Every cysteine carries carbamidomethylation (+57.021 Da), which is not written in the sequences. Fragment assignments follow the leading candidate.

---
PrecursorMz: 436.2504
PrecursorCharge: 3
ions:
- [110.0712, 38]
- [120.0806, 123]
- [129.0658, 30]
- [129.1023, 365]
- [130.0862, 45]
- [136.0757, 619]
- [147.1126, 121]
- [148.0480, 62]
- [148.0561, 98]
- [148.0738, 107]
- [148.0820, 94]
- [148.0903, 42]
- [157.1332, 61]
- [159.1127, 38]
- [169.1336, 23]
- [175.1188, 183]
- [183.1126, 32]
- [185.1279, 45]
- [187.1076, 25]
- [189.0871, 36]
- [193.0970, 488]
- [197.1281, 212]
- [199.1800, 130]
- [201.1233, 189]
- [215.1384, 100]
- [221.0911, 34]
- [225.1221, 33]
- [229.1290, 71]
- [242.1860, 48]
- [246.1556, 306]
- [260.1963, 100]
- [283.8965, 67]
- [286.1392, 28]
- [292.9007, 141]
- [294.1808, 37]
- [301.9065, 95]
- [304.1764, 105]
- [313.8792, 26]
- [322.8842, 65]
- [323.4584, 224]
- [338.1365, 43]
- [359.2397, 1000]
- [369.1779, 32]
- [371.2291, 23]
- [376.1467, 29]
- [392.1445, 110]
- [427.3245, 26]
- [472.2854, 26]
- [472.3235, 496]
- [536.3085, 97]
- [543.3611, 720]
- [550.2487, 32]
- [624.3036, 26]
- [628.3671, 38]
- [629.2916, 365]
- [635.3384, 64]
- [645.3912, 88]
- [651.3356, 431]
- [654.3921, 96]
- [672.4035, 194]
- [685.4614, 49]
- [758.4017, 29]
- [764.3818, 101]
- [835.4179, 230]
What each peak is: 136.08 immonium Y, 157.13 internal-AL-CO, 175.12 y(1), 185.13 internal-AL, 229.13 y(2)-NH3, 242.19 b(2), 246.16 y(2), 359.24 y(3), 371.23 b(3), 472.32 y(4), 543.36 y(5), 635.34 b(5), 654.39 y(6)-H2O, 672.40 y(6), 764.38 b(6), 835.42 b(7)
Sequence: LKETYEALLAR
ID confidence: 99%
Formula: C59H99N15O18; Precursor error: +0.1 ppm; Explained intensity: 47%; Backbone bonds with an ion: 8 of 10; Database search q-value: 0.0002; Protein match: Structural maintenance of chromosomes protein 2 (SMC2, O95347); Protein's organism: Homo sapiens; Measured neutral mass: 1305.729 Da

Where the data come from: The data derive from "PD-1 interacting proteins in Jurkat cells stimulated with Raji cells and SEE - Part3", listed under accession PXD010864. Taxonomy: Homo sapiens. Recorded for this sample: strain: Jurkat T cells with Raji B cells; material: cell lysate; extract: Strep-Tactin affinity purification of PD-1 complexes. Peptides were produced with trypsin as the protease. The measurements were made on Orbitrap Fusion Lumos. Fragment m/z values are singly charged equivalents where a charge could be assigned, and as recorded otherwise.